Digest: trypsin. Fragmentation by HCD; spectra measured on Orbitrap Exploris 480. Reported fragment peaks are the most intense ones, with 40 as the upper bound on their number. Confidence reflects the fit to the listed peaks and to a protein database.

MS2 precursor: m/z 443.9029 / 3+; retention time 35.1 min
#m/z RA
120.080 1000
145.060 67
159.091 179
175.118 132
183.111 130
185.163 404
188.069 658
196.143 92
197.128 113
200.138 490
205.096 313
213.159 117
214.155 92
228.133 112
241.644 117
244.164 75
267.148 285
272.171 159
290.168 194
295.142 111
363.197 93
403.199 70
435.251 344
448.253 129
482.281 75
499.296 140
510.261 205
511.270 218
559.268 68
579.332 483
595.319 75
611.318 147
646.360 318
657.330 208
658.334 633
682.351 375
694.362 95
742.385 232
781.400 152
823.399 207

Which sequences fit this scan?
1. VIFFEDPHVAR, 99%

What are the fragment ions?
120.08 -> immonium F | 175.12 -> y1 | 185.16 -> a2 | 213.16 -> b2 | 241.64 -> y4 2+ | 290.17 -> y5 2+ | 403.20 -> y7-H2O 2+ | 482.28 -> y4 | 559.27 -> y9 2+ | 579.33 -> y5 | 694.36 -> y6 | 823.40 -> y7

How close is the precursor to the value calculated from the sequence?
m/z calculated: 443.9032. Resulting error: -0.6 ppm.

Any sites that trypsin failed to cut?
None were missed.

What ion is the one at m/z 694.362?
Ion: y6. m/z: 694.362. Corresponds to the last 6 residues (DPHVAR), charge 1+.